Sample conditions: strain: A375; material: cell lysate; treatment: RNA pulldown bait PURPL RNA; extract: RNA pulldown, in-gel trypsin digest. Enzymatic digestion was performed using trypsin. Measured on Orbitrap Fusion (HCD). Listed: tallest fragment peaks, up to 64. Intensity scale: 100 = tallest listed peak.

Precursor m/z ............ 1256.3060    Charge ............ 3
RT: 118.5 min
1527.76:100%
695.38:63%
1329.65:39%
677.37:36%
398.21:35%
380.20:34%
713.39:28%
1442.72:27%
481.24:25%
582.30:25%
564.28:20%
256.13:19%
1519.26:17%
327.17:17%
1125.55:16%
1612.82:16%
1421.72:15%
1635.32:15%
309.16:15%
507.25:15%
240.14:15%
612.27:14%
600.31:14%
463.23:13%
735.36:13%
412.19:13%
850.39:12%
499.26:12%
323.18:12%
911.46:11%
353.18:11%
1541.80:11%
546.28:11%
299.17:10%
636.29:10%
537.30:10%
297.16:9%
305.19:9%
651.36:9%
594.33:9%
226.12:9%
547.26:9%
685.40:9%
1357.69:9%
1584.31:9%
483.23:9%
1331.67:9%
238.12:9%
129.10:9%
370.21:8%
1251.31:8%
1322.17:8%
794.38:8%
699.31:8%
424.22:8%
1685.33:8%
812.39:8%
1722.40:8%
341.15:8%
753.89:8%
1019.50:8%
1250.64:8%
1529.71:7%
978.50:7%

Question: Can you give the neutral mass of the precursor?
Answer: The value is 3765.896 Da, the product of (m/z − 1.00728) and 3.

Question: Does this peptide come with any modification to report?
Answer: Nope.

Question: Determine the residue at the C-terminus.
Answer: K (lysine).

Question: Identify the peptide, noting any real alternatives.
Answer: TGPAATTLPDGAAAESLVESSEVAVIGFFKDVESDSAK (high)

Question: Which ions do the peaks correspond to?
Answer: y1-H2O = 129.10 | int(GPA) = 226.12 | b3-H2O = 238.12 | int(PAA) = 240.14 | b3 = 256.13 | int(GPAA) = 297.16 | a4 = 299.17 | y3 = 305.19 | b4-H2O = 309.16 | b4 = 327.17 | int(PDGA) = 341.15 | a5 = 370.21 | b5-H2O = 380.20 | b5 = 398.21 | int(PDGAA) = 412.19 | b6-H2O = 481.24 | int(PDGAAA) = 483.23 | b6 = 499.26 | y5 = 507.25 | b7-H2O = 582.30 | b7 = 600.31 | y6 = 636.29 | a8 = 685.40 | b8-H2O = 695.38 | b8 = 713.39 | y7 = 735.36 | y8 = 850.39 | y10 = 1125.55 | p-NH3+++ = 1250.64 | y25++ = 1322.17 | y12 = 1329.65 | y26++ = 1357.69 | y28++ = 1421.72 | y13 = 1442.72 | y30-NH3++ = 1519.26 | y30++ = 1527.76 | y14 = 1541.80 | y31++ = 1584.31

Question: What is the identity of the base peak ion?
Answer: Ion y30++ is the peak at m/z 1527.76: the last 30 residues (PDGAAAESLVESSEVAVIGFFKDVESDSAK), charge 2+.

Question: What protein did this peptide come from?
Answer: Protein disulfide-isomerase (P4HB, P07237), residues 133 to 170.

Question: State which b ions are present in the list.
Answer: b3, b4, b5, b6, b7 and b8.

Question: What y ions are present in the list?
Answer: y3, y5, y6, y7, y8, y10, y12, y13, y14, y25, y26, y28, y30 and y31.